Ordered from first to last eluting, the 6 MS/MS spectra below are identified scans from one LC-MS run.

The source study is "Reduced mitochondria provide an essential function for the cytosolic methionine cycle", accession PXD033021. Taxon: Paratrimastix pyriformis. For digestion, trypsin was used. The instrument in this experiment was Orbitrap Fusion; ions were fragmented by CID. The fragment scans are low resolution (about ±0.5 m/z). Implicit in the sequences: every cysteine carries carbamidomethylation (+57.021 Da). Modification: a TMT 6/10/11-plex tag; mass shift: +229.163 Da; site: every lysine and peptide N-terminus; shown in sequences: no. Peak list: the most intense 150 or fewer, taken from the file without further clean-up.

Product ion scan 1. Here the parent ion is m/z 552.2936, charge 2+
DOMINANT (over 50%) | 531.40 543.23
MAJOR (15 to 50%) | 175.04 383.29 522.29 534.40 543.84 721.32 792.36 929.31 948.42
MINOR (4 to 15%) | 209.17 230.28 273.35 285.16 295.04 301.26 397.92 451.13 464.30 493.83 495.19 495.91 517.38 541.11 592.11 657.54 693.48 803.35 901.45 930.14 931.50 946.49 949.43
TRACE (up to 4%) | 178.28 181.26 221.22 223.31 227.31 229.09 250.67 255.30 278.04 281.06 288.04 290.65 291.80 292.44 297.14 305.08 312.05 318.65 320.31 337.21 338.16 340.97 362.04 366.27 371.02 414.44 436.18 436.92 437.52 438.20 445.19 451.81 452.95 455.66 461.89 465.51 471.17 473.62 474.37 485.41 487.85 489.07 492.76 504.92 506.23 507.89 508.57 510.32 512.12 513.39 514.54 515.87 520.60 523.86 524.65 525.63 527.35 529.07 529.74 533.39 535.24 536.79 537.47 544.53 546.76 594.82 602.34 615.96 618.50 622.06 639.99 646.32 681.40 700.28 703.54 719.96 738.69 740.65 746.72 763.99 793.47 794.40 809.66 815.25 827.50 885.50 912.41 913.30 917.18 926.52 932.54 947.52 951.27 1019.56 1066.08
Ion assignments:
ion	m/z
y1	175.04
a1	273.35
b1	301.26
y3	383.29
a2	436.18
b2	464.30
y4-NH3	495.19
precursor-H2O(2+)	543.23
b3	592.11
b4	721.32
b5	792.36
b5 isotope	793.47
y6	803.35
b6-NH3	912.41
b6-NH3 isotope	913.30
b6	929.31
b6 isotope	930.14
First choice: AYQEAHR 95%
PTMs: only the fixed ones
Formula: C45[13C]4H75N14[15N]O14
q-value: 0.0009
Order not fixed by the main ion series: none

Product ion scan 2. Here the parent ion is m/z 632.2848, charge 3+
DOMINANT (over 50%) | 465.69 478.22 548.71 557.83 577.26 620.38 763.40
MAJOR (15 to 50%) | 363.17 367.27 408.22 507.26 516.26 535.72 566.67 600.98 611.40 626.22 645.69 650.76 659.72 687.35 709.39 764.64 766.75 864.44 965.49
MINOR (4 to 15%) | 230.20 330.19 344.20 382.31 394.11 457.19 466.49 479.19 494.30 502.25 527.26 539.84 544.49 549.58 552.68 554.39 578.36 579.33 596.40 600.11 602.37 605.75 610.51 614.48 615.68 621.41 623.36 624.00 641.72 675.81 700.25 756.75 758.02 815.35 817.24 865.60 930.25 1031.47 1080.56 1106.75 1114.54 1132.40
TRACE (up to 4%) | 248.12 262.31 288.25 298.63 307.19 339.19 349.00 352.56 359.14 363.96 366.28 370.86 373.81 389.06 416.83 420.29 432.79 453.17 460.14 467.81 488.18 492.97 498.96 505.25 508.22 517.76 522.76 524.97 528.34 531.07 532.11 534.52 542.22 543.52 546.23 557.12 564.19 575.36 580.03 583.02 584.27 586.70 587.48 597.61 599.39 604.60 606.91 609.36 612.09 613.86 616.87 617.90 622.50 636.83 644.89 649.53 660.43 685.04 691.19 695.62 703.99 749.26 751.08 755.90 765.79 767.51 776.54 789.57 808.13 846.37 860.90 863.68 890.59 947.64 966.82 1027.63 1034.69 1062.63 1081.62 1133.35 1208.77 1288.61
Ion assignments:
ion	m/z
b3(2+)	344.20
y3	363.17
b1	367.27
b4(2+)	408.22
b5(2+)	465.69
y4	478.22
y4 isotope	479.19
b6-H2O(2+)	507.26
b6(2+)	516.26
b2	527.26
b2 isotope	528.34
b7-H2O(2+)	557.83
b7(2+)	566.67
y5	577.26
y5 isotope	578.36
precursor-H2O(3+)	626.22
b8-H2O(2+)	650.76
b8(2+)	659.72
b3	687.35
b9-H2O(2+)	700.25
b9(2+)	709.39
y6	763.40
b10(2+)	766.75
b4	815.35
y7	864.44
y7 isotope	865.60
y8	965.49
b6	1031.47
y9	1080.56
y9 isotope	1081.62
b7	1132.40
b7 isotope	1133.35
First choice: HCCQDTTWVDTSR 99%
PTMs: only the fixed ones
Formula: C74[13C]4H120N23[15N]O27S2
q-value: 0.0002
Order not fixed by the main ion series: T11-R13

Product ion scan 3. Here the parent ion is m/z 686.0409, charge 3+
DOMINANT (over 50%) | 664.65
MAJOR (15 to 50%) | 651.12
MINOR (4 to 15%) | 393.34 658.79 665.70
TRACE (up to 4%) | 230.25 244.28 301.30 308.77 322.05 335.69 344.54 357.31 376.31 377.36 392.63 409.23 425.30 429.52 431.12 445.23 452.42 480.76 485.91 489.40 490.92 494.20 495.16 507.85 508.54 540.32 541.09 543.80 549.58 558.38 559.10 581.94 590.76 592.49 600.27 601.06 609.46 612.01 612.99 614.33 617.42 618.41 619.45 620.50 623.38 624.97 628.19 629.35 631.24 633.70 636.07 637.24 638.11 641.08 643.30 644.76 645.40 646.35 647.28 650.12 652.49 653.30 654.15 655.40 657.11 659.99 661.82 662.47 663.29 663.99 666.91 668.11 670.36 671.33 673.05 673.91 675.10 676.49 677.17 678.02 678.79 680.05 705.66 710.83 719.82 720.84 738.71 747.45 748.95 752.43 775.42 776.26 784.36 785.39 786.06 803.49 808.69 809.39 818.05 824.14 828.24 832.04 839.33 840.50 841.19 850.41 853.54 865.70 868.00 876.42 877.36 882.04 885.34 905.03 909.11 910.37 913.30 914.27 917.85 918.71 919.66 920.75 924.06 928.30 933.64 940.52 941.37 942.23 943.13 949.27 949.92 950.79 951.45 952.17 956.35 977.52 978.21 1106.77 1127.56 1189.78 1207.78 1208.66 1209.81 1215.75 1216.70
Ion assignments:
ion	m/z
b3(2+)	425.30
y3	618.41
y3 isotope	619.45
b7(2+)	655.40
y4	747.45
b9(2+)	784.36
First choice: M(+15.99)KDTETEEEIK 90%
PTMs: oxidation on M1
Formula: C79[13C]12H153N16[15N]3O31S
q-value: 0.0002
Order not fixed by the main ion series: M1-D3, T4-E7, I10-K11

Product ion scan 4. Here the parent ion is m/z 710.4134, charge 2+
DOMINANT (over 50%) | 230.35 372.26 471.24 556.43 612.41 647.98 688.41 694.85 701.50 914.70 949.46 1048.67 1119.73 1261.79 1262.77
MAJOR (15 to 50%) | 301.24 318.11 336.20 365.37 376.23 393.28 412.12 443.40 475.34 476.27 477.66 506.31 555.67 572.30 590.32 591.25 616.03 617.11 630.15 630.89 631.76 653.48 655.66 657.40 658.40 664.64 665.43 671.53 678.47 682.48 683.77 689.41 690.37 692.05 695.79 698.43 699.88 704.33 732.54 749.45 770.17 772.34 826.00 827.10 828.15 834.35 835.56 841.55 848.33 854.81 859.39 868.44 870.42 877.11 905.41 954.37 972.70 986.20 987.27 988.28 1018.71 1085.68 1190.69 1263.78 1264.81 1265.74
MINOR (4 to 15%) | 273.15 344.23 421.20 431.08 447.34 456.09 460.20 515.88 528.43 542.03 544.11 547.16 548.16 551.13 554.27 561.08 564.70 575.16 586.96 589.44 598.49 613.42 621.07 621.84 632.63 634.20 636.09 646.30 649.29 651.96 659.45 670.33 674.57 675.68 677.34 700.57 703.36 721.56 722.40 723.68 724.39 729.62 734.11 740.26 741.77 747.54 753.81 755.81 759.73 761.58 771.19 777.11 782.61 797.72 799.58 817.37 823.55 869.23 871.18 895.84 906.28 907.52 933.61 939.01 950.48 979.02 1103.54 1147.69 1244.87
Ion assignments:
ion	m/z
a1	273.15
b1	301.24
a2	344.23
b2	372.26
a3	443.40
b3	471.24
y8(2+)	475.34
b4-H2O	554.27
b4	572.30
b5-H2O	653.48
b5	671.53
precursor-H2O(2+)	701.50
y6	749.45
b6	772.34
y7	848.33
b7	859.39
y8	949.46
y8 isotope	950.48
b8	972.70
y9	1048.67
b9	1085.68
y10	1119.73
First choice: AAVTVTSLLCR 99%
PTMs: only the fixed ones
Formula: C58[13C]4H111N16[15N]O18S
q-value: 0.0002
Order not fixed by the main ion series: C10-R11

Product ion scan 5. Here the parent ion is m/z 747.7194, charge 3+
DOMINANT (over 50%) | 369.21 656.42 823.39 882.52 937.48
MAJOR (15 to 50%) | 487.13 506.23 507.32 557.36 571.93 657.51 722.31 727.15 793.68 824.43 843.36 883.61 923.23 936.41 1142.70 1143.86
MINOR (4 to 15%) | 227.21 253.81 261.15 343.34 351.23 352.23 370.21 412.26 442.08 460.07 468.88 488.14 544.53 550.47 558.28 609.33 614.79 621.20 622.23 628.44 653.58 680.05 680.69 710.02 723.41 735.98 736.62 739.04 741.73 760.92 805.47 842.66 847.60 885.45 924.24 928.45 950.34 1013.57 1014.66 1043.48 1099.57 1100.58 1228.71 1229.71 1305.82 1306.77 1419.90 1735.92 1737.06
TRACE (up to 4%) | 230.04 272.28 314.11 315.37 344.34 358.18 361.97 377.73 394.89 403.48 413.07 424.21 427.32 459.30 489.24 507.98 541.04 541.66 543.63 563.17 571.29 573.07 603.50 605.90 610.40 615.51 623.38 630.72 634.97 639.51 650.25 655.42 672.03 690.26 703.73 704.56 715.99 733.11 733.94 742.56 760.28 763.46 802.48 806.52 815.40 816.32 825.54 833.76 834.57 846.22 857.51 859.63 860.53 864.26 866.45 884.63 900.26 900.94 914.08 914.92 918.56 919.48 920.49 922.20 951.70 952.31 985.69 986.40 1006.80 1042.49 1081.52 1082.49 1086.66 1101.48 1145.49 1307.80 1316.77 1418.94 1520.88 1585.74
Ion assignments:
ion	m/z
y2	272.28
b1	343.34
y3-H2O	351.23
y3-NH3	352.23
y3	369.21
y3 isotope	370.21
y7(2+)	412.26
y8(2+)	468.88
y4	506.23
y9(2+)	550.47
b3	557.36
b3 isotope	558.28
b8(2+)	571.93
y10(2+)	614.79
b9(2+)	653.58
b4	656.42
b4 isotope	657.51
y11(2+)	680.69
b10(2+)	710.02
y6	722.31
y6 isotope	723.41
y12-H2O(2+)	735.98
y13(2+)	793.68
y7-H2O	805.47
y7	823.39
y7 isotope	824.43
y14(2+)	843.36
b6	882.52
b6 isotope	883.61
b14-H2O(2+) or b14-NH3(2+)	928.45
y8	936.41
y16(2+)	950.34
b7	1013.57
b7 isotope	1014.66
y9-H2O	1081.52
y9	1099.57
y9 isotope	1100.58
b8	1142.70
b8 isotope	1143.86
y10	1228.71
y10 isotope	1229.71
y13	1585.74
b13	1735.92
First choice: LVDVPEMEYLTTDHPPR 99%
PTMs: only the fixed ones
Formula: C97[13C]4H158N23[15N]O31S
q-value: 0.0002
Order not fixed by the main ion series: V2-D3, P5-E6, T12-D13, P16-R17

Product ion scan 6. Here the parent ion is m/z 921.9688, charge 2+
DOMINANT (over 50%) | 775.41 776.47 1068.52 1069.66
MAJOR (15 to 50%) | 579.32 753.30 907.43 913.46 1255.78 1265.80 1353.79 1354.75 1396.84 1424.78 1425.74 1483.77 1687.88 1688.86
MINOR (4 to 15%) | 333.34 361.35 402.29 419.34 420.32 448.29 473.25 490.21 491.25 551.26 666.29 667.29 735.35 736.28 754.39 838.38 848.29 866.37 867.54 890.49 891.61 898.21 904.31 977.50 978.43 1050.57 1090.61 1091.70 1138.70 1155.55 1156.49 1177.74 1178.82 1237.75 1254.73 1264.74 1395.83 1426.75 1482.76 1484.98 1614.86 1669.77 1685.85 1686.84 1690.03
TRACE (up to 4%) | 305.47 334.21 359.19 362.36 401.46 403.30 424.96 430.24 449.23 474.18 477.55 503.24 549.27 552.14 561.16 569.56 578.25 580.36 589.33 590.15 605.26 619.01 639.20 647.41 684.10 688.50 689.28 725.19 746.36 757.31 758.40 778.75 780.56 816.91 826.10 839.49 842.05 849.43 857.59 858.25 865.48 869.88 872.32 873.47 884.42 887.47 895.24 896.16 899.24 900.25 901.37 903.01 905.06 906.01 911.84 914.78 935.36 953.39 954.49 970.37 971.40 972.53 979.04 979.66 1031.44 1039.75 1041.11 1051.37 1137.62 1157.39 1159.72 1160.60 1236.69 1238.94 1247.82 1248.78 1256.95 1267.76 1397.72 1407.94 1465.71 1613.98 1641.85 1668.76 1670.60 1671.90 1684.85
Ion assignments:
ion	m/z
a1	333.34
b1	361.35
b1 isotope	362.36
y3-NH3	402.29
y3-NH3 isotope	403.30
y3	419.34
b2-H2O	430.24
b2	448.29
b2 isotope	449.23
y4-NH3	473.25
y4	490.21
y4 isotope	491.25
a3	551.26
b3-H2O	561.16
b3	579.32
b3 isotope	580.36
y5	589.33
b4	666.29
b4 isotope	667.29
y6	688.50
b5-H2O	735.35
b5	753.30
b5 isotope	754.39
y7	775.41
a6	838.38
b6	866.37
y8-NH3	873.47
y8	890.49
precursor-H2O(2+)	913.46
b7	953.39
y9	977.50
b8-H2O	1050.57
b8	1068.52
y10	1090.61
b9-H2O	1137.62
b9	1155.55
b9 isotope	1156.49
y11-NH3	1160.60
y11	1177.74
b10-H2O	1236.69
b10	1254.73
y12	1264.74
b11	1353.79
y13	1395.83
b12	1424.78
y14-NH3	1465.71
y14	1482.76
b14	1668.76
First choice: MSMSSLSDSVVAPFR 99%
PTMs: only the fixed ones
Formula: C76[13C]4H132N19[15N]O25S2
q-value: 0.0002
Order not fixed by the main ion series: P13-F14